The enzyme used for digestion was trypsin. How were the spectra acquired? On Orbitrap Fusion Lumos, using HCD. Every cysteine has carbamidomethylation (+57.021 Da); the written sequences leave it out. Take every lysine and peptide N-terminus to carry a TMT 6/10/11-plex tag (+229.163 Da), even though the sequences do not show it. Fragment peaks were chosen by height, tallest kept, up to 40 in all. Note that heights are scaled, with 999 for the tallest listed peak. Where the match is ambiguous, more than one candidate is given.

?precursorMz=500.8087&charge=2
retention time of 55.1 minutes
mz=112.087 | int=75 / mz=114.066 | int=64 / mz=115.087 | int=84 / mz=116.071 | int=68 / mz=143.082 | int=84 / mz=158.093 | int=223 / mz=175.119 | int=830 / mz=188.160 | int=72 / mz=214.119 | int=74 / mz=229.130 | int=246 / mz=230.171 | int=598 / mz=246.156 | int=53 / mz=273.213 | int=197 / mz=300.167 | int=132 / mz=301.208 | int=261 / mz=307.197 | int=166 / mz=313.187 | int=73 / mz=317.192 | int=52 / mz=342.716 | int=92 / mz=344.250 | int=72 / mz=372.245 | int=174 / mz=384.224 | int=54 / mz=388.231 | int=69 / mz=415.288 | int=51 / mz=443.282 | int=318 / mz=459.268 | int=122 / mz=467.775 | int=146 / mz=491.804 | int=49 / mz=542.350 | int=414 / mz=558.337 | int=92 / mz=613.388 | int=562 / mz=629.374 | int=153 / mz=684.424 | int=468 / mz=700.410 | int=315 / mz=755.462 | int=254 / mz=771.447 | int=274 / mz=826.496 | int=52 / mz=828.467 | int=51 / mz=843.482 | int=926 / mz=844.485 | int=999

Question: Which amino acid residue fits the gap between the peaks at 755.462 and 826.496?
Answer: The separation is 71.034, consistent with alanine (A) at residue mass 71.037.

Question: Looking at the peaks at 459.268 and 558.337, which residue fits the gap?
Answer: Gap 99.069: valine (V), residue mass 99.068.

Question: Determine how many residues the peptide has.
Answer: A total of 9 residues.

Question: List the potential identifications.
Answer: AAAVAAAAR
Probability: 99%
Alternative assignments: none in contention

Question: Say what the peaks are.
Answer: 112.087 is imm(R-NH3), 115.087 is internal AA-CO, 143.082 is internal AA, 158.093 is y1-NH3, 175.119 is y1, 214.119 is internal AAA, 229.130 is y2-NH3, 230.171 is tag ion, 246.156 is y2, 273.213 is a1, 300.167 is y3-NH3, 301.208 is b1, 313.187 is internal AAVA, 317.192 is y3, 344.250 is a2, 372.245 is b2, 388.231 is y4, 415.288 is a3, 443.282 is b3, 459.268 is y5, 491.804 is parent-H2O(2+), 542.350 is b4, 558.337 is y6, 613.388 is b5, 629.374 is y7, 684.424 is b6, 700.410 is y8, 755.462 is b7, 826.496 is b8

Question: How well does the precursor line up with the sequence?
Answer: The calculated m/z comes out at 500.8087, for an error of 0.0 ppm.

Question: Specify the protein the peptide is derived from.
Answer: PBS lyase HEAT-like repeat (nblB, Q9Z3G5), residues 205 to 213 (shared; other genes: 1).

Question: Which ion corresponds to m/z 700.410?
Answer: What appears at m/z 700.410 is y8, namely the last 8 residues (AAVAAAAR), charge 1+.

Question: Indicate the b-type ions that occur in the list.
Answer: b1, b2, b3, b4, b5, b6, b7 and b8.